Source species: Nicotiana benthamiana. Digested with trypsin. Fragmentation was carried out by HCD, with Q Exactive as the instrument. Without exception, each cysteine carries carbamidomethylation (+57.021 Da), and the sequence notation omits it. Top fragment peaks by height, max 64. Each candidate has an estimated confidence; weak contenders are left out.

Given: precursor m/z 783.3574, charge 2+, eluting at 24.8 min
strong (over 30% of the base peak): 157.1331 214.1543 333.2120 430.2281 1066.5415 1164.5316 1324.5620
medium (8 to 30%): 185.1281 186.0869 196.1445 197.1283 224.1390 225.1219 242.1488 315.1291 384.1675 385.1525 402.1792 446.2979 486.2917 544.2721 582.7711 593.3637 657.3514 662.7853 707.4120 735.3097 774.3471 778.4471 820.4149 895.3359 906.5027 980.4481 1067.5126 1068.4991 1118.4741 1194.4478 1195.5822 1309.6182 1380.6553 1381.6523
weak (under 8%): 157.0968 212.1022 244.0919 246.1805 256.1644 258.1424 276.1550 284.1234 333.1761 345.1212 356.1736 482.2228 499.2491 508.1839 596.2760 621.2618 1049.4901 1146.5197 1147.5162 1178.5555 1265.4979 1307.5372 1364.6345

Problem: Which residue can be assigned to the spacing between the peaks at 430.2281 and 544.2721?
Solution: For a gap of 114.0440, the match is asparagine (N), with residue mass 114.0429.

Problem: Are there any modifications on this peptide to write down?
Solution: No, nothing to report.

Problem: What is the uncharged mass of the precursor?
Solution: Taking the proton mass 1.00728 off the m/z and then multiplying by 2 gives 1564.700 Da.

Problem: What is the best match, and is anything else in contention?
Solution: QLCPSCYLNPGEK - 99%

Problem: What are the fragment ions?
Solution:
212.1022	internal-NP
214.1543	a2
224.1390	b2-H2O
225.1219	b2-NH3
242.1488	b2
258.1424	y2-H2O
276.1550	y2
284.1234	internal-PGE
333.1761	y3
345.1212	internal-CPS
384.1675	b3-H2O
385.1525	b3-NH3
402.1792	b3
430.2281	y4
508.1839	internal-PSCY
544.2721	y5
582.7711	y10^2
657.3514	y6
662.7853	y11^2
735.3097	internal-PSCYLN
774.3471	precursor-H2O^2
820.4149	y7
980.4481	y8
1118.4741	b9-H2O
1146.5197	y10-H2O
1147.5162	y10-H2O+i
1164.5316	y10
1307.5372	y11-NH3
1324.5620	y11

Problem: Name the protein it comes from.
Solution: Sulfhydryl oxidase (LOC104230639, A0A1U7WPE1, Nicotiana sylvestris), residues 410 to 422 (shared; other genes: 2).

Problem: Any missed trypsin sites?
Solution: It has none.